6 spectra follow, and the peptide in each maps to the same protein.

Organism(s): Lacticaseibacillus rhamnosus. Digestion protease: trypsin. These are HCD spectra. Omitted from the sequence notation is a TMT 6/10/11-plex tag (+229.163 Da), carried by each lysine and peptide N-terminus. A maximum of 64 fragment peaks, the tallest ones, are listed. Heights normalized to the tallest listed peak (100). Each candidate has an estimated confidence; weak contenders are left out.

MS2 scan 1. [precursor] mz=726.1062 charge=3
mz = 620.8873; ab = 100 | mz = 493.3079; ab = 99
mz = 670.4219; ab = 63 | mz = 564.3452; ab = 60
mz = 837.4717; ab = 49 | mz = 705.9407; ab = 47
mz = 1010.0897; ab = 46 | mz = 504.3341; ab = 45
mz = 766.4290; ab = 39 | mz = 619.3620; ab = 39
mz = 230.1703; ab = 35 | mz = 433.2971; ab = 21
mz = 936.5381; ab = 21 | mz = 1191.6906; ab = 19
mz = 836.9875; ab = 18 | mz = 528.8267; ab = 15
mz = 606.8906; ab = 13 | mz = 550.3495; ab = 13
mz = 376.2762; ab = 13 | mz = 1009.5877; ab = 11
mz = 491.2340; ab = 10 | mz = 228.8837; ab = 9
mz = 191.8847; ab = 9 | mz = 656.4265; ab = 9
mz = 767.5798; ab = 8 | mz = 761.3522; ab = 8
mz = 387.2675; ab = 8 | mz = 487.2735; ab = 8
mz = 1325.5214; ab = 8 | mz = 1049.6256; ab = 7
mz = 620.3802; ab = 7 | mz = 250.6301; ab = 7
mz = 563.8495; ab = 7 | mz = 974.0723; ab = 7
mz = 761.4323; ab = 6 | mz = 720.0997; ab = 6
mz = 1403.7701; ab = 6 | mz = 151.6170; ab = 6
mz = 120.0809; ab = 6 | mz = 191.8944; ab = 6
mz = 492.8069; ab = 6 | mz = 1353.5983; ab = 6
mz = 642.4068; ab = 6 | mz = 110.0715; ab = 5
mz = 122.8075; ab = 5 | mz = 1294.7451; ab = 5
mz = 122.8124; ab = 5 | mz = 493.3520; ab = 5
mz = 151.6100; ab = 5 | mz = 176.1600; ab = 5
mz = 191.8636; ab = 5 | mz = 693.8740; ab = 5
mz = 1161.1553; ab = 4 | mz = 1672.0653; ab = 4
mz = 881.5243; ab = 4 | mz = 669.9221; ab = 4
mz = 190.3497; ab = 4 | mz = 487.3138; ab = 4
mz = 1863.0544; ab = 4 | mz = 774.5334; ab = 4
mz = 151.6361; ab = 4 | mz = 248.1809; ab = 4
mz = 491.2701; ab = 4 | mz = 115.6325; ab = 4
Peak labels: 120.0809 (imm F) | 230.1703 (cleaved tag) | 376.2762 (y1) | 387.2675 (b3 2+) | 433.2971 (y2) | 493.3079 (b5 2+) | 504.3341 (y3) | 528.8267 (b6 2+) | 564.3452 (b7 2+) | 619.3620 (y4) | 620.8873 (b8 2+) | 670.4219 (b9 2+) | 693.8740 (y12-NH3 2+) | 705.9407 (b10 2+) | 720.0997 (p-H2O 3+) | 766.4290 (y5) | 836.9875 (b12 2+) | 837.4717 (y6) | 936.5381 (y7) | 1049.6256 (y8) | 1191.6906 (y10) | 1403.7701 (y12)
Possible peptides: {"SVKPDAALVAFDAGK": 0.99}

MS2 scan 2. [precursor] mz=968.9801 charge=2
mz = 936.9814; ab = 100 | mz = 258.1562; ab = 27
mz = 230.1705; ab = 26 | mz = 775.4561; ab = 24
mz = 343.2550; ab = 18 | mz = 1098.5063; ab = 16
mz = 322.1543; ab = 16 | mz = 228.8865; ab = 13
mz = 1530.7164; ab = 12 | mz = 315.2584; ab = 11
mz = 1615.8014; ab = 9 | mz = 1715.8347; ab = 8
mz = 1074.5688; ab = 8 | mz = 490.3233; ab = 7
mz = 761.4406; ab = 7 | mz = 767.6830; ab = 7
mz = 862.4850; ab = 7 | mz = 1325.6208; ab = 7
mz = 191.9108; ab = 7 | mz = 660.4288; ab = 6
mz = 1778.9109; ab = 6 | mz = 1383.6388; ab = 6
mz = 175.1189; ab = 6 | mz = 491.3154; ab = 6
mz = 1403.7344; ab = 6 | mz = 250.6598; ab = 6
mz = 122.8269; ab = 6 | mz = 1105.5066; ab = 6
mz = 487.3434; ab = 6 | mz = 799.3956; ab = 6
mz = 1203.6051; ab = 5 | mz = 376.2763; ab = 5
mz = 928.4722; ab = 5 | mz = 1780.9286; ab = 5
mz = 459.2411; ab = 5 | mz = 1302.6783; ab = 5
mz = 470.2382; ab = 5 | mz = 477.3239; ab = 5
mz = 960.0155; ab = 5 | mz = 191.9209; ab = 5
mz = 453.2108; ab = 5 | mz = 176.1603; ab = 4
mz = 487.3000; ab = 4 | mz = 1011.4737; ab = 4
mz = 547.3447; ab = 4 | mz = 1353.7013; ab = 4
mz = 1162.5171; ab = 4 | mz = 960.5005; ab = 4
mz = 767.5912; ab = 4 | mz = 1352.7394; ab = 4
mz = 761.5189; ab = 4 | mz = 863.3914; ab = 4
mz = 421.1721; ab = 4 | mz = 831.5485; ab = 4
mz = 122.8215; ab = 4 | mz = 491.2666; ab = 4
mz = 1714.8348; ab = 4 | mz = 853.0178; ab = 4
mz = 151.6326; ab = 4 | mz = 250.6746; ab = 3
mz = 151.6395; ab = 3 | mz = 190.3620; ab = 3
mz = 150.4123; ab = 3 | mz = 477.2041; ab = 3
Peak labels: 175.1189 (y1) | 230.1705 (cleaved tag) | 258.1562 (y2-CH4SO) | 315.2584 (a1) | 322.1543 (y2) | 343.2550 (b1) | 470.2382 (y4-CH4SO) | 490.3233 (b2) | 547.3447 (b3) | 660.4288 (b4) | 775.4561 (b5) | 799.3956 (y7-CH4SO) | 862.4850 (b6) | 863.3914 (y7) | 936.9814 (p-CH4SO 2+) | 1011.4737 (y9-CH4SO) | 1074.5688 (b8) | 1098.5063 (y10-CH4SO) | 1203.6051 (b9) | 1302.6783 (b10) | 1383.6388 (y13-CH4SO) | 1403.7344 (b11) | 1530.7164 (y14-CH4SO) | 1615.8014 (b13)
Possible peptides: {"IFGLDSPDEVTPDM[+15.9949]R": 0.99}

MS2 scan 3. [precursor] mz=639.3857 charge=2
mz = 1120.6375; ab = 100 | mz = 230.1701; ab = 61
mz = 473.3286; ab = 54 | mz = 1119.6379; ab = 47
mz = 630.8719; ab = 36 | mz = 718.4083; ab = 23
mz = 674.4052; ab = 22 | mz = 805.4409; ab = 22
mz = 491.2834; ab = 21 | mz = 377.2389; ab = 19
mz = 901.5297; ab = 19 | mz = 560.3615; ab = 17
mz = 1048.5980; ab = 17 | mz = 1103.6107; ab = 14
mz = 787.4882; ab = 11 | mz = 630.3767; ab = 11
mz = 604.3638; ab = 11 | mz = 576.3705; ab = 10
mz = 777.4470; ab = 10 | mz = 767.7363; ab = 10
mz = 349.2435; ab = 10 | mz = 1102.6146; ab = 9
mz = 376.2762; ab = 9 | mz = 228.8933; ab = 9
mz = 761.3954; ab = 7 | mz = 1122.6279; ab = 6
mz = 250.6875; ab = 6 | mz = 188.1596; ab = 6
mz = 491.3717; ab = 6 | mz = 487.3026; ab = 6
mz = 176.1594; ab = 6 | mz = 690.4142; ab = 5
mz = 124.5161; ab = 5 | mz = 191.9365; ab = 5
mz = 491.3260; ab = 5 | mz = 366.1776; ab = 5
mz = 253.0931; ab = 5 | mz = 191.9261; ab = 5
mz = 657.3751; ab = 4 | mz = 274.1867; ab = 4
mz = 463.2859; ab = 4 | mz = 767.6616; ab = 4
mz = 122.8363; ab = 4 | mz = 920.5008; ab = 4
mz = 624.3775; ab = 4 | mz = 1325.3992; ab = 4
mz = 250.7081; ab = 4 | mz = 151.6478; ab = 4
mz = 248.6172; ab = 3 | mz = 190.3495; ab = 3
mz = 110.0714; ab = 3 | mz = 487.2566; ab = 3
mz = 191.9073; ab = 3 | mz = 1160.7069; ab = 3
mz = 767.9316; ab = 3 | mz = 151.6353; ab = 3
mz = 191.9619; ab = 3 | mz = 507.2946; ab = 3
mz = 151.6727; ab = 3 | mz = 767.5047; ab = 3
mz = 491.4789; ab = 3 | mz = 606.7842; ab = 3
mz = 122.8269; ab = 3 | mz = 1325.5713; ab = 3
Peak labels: 230.1701 (cleaved tag) | 349.2435 (a1) | 376.2762 (y1) | 377.2389 (b1) | 463.2859 (a2) | 473.3286 (y2) | 491.2834 (b2) | 560.3615 (y3) | 576.3705 (a3) | 604.3638 (b3) | 630.3767 (p-H2O 2+) | 630.8719 (p-NH3 2+) | 657.3751 (y4-NH3) | 674.4052 (y4) | 690.4142 (a4) | 718.4083 (b4) | 777.4470 (a5) | 787.4882 (y5) | 805.4409 (b5) | 901.5297 (y6)
Possible peptides: {"FNLNSPK": 0.99}

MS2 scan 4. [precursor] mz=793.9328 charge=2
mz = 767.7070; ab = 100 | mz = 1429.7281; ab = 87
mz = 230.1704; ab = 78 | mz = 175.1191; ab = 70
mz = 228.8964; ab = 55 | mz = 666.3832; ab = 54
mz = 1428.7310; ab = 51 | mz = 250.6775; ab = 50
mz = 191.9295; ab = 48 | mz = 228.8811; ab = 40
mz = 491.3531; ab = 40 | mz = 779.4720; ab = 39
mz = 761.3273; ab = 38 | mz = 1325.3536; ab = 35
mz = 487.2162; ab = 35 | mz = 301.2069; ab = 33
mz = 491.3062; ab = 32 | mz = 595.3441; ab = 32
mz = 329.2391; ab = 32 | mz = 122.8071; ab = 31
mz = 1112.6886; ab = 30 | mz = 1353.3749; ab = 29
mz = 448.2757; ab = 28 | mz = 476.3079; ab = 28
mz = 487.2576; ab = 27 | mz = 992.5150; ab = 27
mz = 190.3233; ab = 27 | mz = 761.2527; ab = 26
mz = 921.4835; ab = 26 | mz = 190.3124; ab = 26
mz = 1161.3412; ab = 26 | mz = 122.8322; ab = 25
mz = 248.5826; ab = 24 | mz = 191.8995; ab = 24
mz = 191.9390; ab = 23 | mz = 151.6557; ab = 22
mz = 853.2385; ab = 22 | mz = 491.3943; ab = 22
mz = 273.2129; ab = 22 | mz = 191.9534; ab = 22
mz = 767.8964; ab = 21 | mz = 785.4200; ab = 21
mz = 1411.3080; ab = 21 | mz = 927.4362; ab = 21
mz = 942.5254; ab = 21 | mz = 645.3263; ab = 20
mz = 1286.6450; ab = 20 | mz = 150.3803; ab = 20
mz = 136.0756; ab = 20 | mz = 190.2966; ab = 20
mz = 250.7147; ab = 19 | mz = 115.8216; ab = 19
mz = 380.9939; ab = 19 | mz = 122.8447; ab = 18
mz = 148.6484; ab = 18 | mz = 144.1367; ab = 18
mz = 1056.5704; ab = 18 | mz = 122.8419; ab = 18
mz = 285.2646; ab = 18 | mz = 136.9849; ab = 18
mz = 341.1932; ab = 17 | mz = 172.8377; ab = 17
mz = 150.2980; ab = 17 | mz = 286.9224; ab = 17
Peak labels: 136.0756 (imm Y) | 175.1191 (y1) | 230.1704 (cleaved tag) | 273.2129 (a1) | 301.2069 (b1) | 448.2757 (b2) | 595.3441 (b3) | 645.3263 (y5) | 666.3832 (b4) | 779.4720 (b5) | 785.4200 (p-NH3 2+) | 921.4835 (y7) | 942.5254 (b6) | 992.5150 (y8) | 1056.5704 (b7) | 1286.6450 (y10)
Possible peptides: {"AFFALYNQLDR": 0.99}

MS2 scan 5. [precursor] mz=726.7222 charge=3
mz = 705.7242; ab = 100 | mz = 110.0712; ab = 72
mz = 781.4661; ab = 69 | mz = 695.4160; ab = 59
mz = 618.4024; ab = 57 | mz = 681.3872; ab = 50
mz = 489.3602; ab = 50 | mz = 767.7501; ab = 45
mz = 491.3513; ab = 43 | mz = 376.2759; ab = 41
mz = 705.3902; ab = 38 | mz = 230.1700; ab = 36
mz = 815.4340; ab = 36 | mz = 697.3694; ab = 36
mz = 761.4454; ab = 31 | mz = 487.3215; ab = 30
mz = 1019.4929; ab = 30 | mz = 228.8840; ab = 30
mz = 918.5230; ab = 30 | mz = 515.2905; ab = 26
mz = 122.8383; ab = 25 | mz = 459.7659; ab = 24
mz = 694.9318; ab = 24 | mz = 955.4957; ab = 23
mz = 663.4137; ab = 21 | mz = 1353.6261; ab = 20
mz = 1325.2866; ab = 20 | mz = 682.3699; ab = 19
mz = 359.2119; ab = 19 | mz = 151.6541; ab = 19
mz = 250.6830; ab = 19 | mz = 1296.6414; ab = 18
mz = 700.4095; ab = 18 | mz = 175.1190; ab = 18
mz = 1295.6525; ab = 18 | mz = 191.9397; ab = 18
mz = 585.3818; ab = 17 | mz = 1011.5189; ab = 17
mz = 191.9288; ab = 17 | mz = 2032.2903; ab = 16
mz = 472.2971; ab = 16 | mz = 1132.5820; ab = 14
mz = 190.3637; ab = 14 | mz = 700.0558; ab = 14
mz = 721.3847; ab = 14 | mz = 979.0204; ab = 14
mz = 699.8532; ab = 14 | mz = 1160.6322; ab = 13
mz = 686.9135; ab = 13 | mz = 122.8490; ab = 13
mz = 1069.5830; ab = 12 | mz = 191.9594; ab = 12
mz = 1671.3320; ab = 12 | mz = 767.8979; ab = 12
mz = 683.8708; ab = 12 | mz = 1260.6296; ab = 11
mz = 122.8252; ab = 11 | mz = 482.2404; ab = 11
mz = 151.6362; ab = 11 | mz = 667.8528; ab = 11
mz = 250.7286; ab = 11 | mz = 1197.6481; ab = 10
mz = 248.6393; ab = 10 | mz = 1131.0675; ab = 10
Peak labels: 110.0712 (imm H) | 230.1700 (cleaved tag) | 359.2119 (b1) | 376.2759 (y1) | 459.7659 (y5 2+) | 472.2971 (b2) | 489.3602 (y2) | 585.3818 (b3) | 618.4024 (y3) | 682.3699 (y9 2+) | 700.4095 (b4) | 705.3902 (p-CH4SO 3+) | 781.4661 (y4) | 815.4340 (b5) | 918.5230 (y5) | 955.4957 (b7-CH4SO) | 1019.4929 (b7) | 1132.5820 (b8) | 1260.6296 (b9)
Possible peptides: {"ELLDDM[+15.9949]GIQHYELK": 0.99}

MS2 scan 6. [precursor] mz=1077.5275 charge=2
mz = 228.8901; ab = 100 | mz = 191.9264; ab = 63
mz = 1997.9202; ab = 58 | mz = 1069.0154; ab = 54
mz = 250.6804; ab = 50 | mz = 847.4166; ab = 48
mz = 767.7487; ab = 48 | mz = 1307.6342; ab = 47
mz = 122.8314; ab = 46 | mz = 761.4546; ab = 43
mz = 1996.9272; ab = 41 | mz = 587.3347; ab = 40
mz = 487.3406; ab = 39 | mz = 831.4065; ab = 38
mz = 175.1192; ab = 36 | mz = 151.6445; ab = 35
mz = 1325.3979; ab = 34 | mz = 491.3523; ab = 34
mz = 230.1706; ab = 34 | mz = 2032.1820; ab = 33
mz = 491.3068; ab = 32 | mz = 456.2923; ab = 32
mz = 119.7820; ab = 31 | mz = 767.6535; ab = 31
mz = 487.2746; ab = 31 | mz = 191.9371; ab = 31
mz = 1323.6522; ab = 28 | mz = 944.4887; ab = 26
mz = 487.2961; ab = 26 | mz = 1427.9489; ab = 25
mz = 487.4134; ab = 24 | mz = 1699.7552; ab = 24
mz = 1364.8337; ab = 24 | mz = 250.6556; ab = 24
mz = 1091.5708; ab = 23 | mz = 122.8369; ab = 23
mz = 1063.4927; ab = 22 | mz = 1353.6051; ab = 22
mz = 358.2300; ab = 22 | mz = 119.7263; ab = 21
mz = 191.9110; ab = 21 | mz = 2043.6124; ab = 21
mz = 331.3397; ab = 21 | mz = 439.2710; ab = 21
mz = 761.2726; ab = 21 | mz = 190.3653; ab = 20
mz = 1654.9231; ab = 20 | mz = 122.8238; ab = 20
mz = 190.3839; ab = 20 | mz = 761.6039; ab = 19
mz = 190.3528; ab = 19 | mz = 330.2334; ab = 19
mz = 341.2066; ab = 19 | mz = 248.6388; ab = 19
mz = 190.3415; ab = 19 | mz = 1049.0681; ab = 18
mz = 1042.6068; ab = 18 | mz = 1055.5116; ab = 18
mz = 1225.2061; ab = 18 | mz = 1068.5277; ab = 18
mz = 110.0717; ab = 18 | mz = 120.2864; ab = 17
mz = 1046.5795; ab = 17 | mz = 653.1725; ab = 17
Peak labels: 175.1192 (y1) | 230.1706 (cleaved tag) | 330.2334 (a1) | 358.2300 (b1) | 439.2710 (y4-NH3) | 456.2923 (y4) | 487.2746 (b2) | 587.3347 (y5) | 831.4065 (b5) | 847.4166 (y7) | 944.4887 (b6) | 1063.4927 (y9) | 1068.5277 (p-H2O 2+) | 1069.0154 (p-NH3 2+) | 1091.5708 (b7) | 1307.6342 (b9) | 1323.6522 (y11)
Possible peptides: {"QEQTDLFTDMEMPLAR": 0.99}

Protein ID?
DNA polymerase I (polA, A0AAC9Q253).

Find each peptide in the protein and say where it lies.
AFFALYNQLDR (19-29), SVKPDAALVAFDAGK (54-68), ELLDDMGIQHYELK (99-112), QEQTDLFTDMEMPLAR (474-489), FNLNSPK (532-538), IFGLDSPDEVTPDMR (693-707).

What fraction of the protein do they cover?
Coverage: 78 of 881 residues, 9%.